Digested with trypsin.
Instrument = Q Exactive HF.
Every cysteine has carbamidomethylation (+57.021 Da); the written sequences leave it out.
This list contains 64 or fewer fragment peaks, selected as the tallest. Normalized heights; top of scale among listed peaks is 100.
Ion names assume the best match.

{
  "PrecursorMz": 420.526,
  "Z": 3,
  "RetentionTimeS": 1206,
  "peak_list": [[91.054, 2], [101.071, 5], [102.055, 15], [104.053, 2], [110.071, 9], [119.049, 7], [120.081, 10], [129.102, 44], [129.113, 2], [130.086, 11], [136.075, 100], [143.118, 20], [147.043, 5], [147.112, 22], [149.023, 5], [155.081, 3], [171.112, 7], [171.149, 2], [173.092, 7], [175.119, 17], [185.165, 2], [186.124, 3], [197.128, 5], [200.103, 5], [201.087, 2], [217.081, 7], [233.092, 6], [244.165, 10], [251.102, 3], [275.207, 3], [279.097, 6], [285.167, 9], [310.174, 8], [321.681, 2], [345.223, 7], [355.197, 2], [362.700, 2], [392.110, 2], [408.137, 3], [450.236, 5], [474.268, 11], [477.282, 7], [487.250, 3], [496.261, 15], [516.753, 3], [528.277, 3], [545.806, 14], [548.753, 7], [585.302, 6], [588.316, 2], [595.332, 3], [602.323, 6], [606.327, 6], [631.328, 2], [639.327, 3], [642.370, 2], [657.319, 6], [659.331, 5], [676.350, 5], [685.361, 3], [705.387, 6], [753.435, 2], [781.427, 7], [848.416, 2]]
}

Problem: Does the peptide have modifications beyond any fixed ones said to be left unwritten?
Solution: Yes, the peptide bears oxidation on M4.

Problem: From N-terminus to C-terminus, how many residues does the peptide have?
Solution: 10 residues.

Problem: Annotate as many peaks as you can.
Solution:
- 102.055: immonium E
- 104.053: immonium M
- 129.102: y(1)-H2O
- 130.086: y(1)-NH3
- 136.075: immonium Y
- 147.112: y(1)
- 251.102: a(2)
- 275.207: y(2)
- 279.097: b(2)
- 392.110: internal DEM[Oxidation]
- 408.137: b(3)
- 477.282: y(4)
- 516.753: y(9)-CH4SO²⁺
- 548.753: y(9)²⁺
- 588.316: y(5)-H2O
- 606.327: y(5)
- 705.387: y(6)

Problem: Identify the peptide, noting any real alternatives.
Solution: YDEM[Oxidation]VEAMKK, secure
Looks chimeric with: RAGPNYQEGLR, charge 3, m/z 420.89; its peaks: y(1) 175.119, b(3) 285.167, y(3) 345.223, y(4) 474.268, b(5) 496.261, y(5) 602.323